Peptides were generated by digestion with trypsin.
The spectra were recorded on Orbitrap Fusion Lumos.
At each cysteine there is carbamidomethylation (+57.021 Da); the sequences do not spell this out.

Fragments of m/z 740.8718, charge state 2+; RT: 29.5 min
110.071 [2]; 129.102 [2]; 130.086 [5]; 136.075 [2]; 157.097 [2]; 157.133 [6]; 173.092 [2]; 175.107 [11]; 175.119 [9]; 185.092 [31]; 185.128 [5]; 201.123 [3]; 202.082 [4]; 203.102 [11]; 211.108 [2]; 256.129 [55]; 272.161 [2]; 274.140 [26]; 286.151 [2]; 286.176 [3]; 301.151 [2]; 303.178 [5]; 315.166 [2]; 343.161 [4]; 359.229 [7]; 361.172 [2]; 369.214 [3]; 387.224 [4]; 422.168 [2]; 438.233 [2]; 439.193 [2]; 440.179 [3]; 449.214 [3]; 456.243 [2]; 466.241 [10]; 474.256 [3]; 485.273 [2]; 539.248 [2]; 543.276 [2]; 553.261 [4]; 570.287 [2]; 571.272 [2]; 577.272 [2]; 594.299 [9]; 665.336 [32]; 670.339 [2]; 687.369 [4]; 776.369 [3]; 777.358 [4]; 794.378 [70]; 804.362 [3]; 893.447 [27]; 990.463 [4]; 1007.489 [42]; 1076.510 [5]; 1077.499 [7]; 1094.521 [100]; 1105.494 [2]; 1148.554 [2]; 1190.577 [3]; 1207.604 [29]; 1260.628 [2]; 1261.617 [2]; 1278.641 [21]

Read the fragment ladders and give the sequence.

For precursor m/z 740.8718 and charge 2+: neutral mass 1479.729 Da.

y series, read from the C-terminus, starting from water plus a proton (19.018):
y1 175.119: +156.101 = R
y2 303.178: +128.059 = Q
y3 466.241: +163.063 = Y
y4 594.299: +128.058 = Q
y5 665.336: +71.037 = A
y6 794.378: +129.042 = E
y7 893.447: +99.069 = V
y8 1007.489: +114.042 = N
y9 1094.521: +87.032 = S
y10 1207.604: +113.083 = L/I
y11 1278.641: +71.037 = A
The last y ion falls 202.10 short of MH+, which corresponds to tentatively A + M, or T + T, order unknown

b ladder as read from the N-terminus, with a proton (1.007) as the base:
b2 203.102: +202.095 = tentatively A + M, or T + T, order unknown
b3 274.140: +71.038 = A
b4 387.224: +113.084 = L/I
b5 474.256: +87.032 = S
b7 687.369: +213.113 = tentatively G + R, or N + V, order unknown

Putting the steps together: {202.095}ALSNVEAQYQR. This is not a full sequence. L = Leu or Ile.

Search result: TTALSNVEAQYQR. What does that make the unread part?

- TT: calculated 202.095, observed 202.095
Its calculated mass is 1479.732 Da, and the precursor gives 1479.729.

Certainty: 99%
Annotated peaks: 136.075 is Y immonium, 157.133 is internal AL-CO, 173.092 is internal TA, 175.107 is a2, 175.119 is y1, 185.092 is b2-H2O, 185.128 is internal AL, 201.123 is internal LS, 202.082 is internal SN, 203.102 is b2, 256.129 is b3-H2O, 272.161 is internal ALS, 274.140 is b3, 286.151 is y2-NH3, 286.176 is internal TAL, 301.151 is internal SNV, 303.178 is y2, 315.166 is internal LSN, 343.161 is internal NVE, 359.229 is a4, 369.214 is b4-H2O, 387.224 is b4, 449.214 is y3-NH3, 456.243 is b5-H2O, 466.241 is y3, 474.256 is b5, 539.248 is y9-NH3^2, 570.287 is b6-H2O, 571.272 is b6-NH3, 577.272 is y4-NH3, 594.299 is y4, 665.336 is y5, 670.339 is b7-NH3, 687.369 is b7, 776.369 is y6-H2O, 777.358 is y6-NH3, 794.378 is y6, 893.447 is y7, 990.463 is y8-NH3, 1007.489 is y8, 1076.510 is y9-H2O, 1077.499 is y9-NH3, 1094.521 is y9, 1190.577 is y10-NH3, 1207.604 is y10, 1260.628 is y11-H2O, 1261.617 is y11-NH3, 1278.641 is y11